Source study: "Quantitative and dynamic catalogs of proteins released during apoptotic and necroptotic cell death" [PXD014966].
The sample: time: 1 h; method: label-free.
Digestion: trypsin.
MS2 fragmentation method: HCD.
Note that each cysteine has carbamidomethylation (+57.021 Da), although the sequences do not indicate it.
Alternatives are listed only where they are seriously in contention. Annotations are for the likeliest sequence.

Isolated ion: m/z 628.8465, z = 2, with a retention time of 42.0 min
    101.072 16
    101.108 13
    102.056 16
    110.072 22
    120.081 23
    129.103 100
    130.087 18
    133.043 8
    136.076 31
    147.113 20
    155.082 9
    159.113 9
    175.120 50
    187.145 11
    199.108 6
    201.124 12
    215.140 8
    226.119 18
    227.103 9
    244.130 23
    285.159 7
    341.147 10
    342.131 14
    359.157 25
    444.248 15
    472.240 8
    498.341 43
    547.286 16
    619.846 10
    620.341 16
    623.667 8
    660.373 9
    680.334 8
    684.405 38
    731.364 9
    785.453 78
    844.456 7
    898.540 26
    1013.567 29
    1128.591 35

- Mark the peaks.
  785.453,y7
175.120,y1
498.341,y4
684.405,y6
1128.591,y10
1013.567,y9
898.540,y8
359.157,b3
244.130,b2
226.119,b2-H2O
102.056,imm(E)
444.248,a4
342.131,b3-NH3
101.108,a1
187.145,IT-CO internal
341.147,b3-H2O
619.846,p-H2O++
227.103,b2-NH3
472.240,b4
215.140,IT internal

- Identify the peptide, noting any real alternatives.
  KDDITGEPLIR
Posterior probability: 99%

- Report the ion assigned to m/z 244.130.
  What appears at m/z 244.130 is b2, namely the first 2 residues (KD), charge 1+.